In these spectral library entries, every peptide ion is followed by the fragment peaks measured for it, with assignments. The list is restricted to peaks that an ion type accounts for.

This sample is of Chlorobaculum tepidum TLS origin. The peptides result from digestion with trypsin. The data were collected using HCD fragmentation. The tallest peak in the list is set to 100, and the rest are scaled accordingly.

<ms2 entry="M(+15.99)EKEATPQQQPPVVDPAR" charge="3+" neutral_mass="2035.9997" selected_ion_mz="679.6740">
<mass_to_charge>197.129 226.118 257.124 277.086 294.181 326.182 343.208 354.177 377.217 405.179 425.743 430.230 482.235 508.276 530.244 534.222 557.304 605.259 642.308 656.374 688.298 706.308 753.426 833.456 850.479 931.421 961.512 978.535 1059.479 1089.571 1106.597 1123.546 1187.528</mass_to_charge>
<height>3 23 8 3 5 4 84 8 17 4 32 4 7 15 3 5 9 8 6 4 10 32 35 4 100 14 5 7 3 4 4 3 4</height>
<ion>"internal-PV" "internal-PQ" "internal-QQ" "b2" "internal-PPV" "y3-NH3" "y3" "internal-PQQ" "y7^2" "b3" "y8^2" "internal-KEAT" "internal-PQQQ" "internal-PPVVD" "b9^2" "b4" "y5" "b5" "b6-CH4SO" "y6" "b6-H2O" "b6" "y7" "y8-NH3" "y8" "b8" "y9-NH3" "y9" "b9" "y10-NH3" "y10" "b10-CH4SO" "b10"</ion>
</ms2>
Estimated confidence: 99%

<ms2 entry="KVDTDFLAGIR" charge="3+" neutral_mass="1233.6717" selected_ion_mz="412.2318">
<mass_to_charge>200.176 211.144 217.082 242.150 271.176 288.203 328.198 332.108 343.198 345.224 399.234 416.261 426.235 444.247 479.177 529.346 541.261 559.272 678.347 706.342</mass_to_charge>
<height>5 3 3 7 8 5 10 11 5 49 7 100 3 4 8 22 6 24 8 15</height>
<ion>"a2" "b2-NH3" "internal-DT" "internal-LAG" "y2-NH3" "y2" "y3-NH3" "internal-DTD" "b3" "y3" "y4-NH3" "y4" "b4-H2O" "b4" "internal-DTDF" "y5" "b5-H2O" "b5" "a6" "b6"</ion>
</ms2>
Estimated confidence: 99%

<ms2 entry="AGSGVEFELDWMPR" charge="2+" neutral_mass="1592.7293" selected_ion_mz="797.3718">
<mass_to_charge>184.071 201.123 202.082 216.098 226.118 229.118 244.129 255.109 255.145 259.106 272.171 273.119 277.118 354.176 403.213 483.217 501.230 589.291 704.319 817.402 946.443 1093.511 1204.546 1205.550 1222.555 1321.636 1378.656</mass_to_charge>
<height>9 15 9 11 10 12 9 38 31 10 46 18 9 14 27 8 8 100 33 38 46 64 14 16 88 12 11</height>
<ion>"internal-GSG-H2O" "internal-VE-CO" "internal-GSG" "b3" "internal-SGV-H2O" "internal-VE" "internal-SGV" "b4-H2O" "y2-NH3" "internal-EF-H2O" "y2" "b4" "internal-EF" "b5-H2O" "y3" "b6-H2O" "b6" "y4" "y5" "y6" "y7" "y8" "y9-H2O" "y9-H2O 13C" "y9" "y10" "y11"</ion>
</ms2>
Estimated confidence: 99%

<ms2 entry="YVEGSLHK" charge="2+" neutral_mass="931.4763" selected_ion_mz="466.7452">
<mass_to_charge>235.144 251.152 263.139 266.161 284.172 541.309 652.341 670.352 769.419</mass_to_charge>
<height>100 9 16 9 20 23 20 53 18</height>
<ion>"a2" "internal-LH" "b2" "y2-H2O" "y2" "y5" "y6-H2O" "y6" "y7"</ion>
</ms2>
Estimated confidence: 99%

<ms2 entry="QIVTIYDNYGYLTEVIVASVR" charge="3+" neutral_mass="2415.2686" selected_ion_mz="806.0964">
<mass_to_charge>183.112 185.164 187.143 197.128 201.123 203.102 213.159 214.154 215.139 224.139 229.118 231.097 242.149 257.161 274.187 279.097 323.208 324.192 330.165 341.218 361.219 393.141 424.255 425.238 432.256 442.266 443.250 531.325 537.339 555.349 644.408 718.415 743.476 815.423 833.440 854.507 872.519 929.467 947.481 955.561 973.566 1068.643 1086.650 1092.533 1093.528 1149.552 1167.564 1249.709 1288.731 1306.735 1312.627</mass_to_charge>
<height>5 12 10 18 11 6 9 30 10 6 6 17 19 5 7 5 6 7 12 10 22 9 15 10 37 7 5 51 18 10 70 5 58 5 5 5 54 6 11 4 100 5 39 5 8 12 10 9 5 25 6</height>
<ion>"internal-VT-H2O" "internal-IV-CO" "internal-TI-CO" "internal-TI-H2O" "internal-VT" "internal-TE-CO" "internal-IV" "a2" "internal-TI" "b2-H2O" "internal-EV" "internal-TE" "b2" "y2-NH3" "y2" "internal-YD" "b3-H2O" "b3-NH3" "internal-TEV" "b3" "y3" "internal-YDN" "b4-H2O" "b4-NH3" "y4" "b4" "internal-LTEV" "y5" "b5-H2O" "b5" "y6" "b6" "y7" "b7-H2O" "b7" "y8-H2O" "y8" "b8-H2O" "b8" "y9-H2O" "y9" "y10-H2O" "y10" "b9-H2O" "b9-NH3" "b10-H2O" "b10" "y11" "y12-H2O" "y12" "b11-H2O"</ion>
</ms2>
Estimated confidence: 99%